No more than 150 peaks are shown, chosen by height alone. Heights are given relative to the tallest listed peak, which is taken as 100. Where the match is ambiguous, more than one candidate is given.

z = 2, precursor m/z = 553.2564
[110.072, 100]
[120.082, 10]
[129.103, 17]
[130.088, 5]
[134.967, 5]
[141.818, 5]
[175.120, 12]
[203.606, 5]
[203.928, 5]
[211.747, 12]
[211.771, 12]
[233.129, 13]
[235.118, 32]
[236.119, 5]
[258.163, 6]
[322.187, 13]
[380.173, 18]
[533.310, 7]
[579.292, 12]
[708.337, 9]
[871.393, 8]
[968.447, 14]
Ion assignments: 175.120 y1 +R, 322.187 y2 +F, 579.292 y5 +AGE, 708.337 y6 +E, 871.393 y7 +Y, 968.447 y8 +P, 235.118 b2 +HP, 380.173 b3-H2O, 110.072 immonium H, 120.082 immonium F, 236.119 b2 13C
Best hit: HPYEAGEFR
Confidence: almost certain
Mods: none
Molecular formula: C50H68N14O15
Precursor error: -0.6 ppm
Explained intensity: 72%
Bond coverage: 6 of 8
Protein match: Transketolase (tktA, Q0K6Z9)
Taxon: Cupriavidus necator
Order not fixed by the main ion series: A5-E7

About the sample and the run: The specimen is from Cupriavidus necator H16. The sample: strain: Re2058/pCB113 (derived from H16); material: promoter pull-down eluate from crude protein extract; medium: mineral salts medium with canola oil and urea; treatment: promoter DNA pull-down. The peptides result from digestion with trypsin. The measurements were made on Q Exactive HF. The peak lists were processed by MaxQuant, which moves fragments of known charge to their 1+ m/z.